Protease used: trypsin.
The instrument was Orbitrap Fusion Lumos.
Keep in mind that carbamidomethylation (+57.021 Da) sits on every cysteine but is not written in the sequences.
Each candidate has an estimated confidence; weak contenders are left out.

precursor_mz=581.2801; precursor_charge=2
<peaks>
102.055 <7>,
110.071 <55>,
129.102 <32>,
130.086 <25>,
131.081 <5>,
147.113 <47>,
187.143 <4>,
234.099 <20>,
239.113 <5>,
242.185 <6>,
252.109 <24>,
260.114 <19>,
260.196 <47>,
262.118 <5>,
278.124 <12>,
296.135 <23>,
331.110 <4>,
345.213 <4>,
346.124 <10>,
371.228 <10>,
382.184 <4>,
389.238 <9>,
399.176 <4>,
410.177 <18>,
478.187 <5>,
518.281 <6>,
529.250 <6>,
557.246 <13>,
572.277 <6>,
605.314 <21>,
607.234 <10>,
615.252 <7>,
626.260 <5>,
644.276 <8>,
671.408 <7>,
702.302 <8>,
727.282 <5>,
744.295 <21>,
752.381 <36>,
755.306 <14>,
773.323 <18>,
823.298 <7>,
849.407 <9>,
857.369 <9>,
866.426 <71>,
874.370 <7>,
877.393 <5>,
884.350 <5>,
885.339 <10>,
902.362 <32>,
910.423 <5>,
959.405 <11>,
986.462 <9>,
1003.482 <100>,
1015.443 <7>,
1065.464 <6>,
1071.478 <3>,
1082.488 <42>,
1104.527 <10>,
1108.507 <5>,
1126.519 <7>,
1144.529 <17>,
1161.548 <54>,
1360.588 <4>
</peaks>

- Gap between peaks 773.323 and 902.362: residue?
  Taking the difference yields 129.039, in agreement with glutamate (E), residue mass 129.043.

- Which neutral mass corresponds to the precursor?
  M = (m/z − 1.00728) × 2 = 1160.546 Da.

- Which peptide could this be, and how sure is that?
  GTHNFSEELK (high)

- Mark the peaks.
  102.055 is immonium E; 110.071 is immonium H; 129.102 is y1-18; 130.086 is y1-17; 131.081 is a2; 147.113 is y1; 239.113 is internal TH; 242.185 is y2-18; 252.109 is internal HN; 260.196 is y2; 262.118 is internal NF; 278.124 is b3-18; 296.135 is b3; 346.124 is internal SEE; 371.228 is y3-18; 382.184 is a4; 389.238 is y3; 399.176 is internal HNF; 410.177 is b4; 518.281 is y4; 529.250 is a5; 557.246 is b5; 572.277 is precursor-18^2; 605.314 is y5; 644.276 is b6; 752.381 is y6; 755.306 is b7-18; 773.323 is b7; 866.426 is y7; 874.370 is a8; 884.350 is b8-18; 885.339 is b8-17; 902.362 is b8; 986.462 is y8-17; 1003.482 is y8; 1015.443 is b9; 1104.527 is y9; 1161.548 is precursor

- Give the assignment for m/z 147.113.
  m/z 147.113 is due to y1, that is, the last residue (K), charge 1+.

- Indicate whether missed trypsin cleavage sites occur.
  It has none.

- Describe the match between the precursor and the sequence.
  Theory gives m/z 581.2804; the error is then -0.5 ppm.

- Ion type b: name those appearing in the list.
  b3, b4, b5, b6, b7, b8 and b9.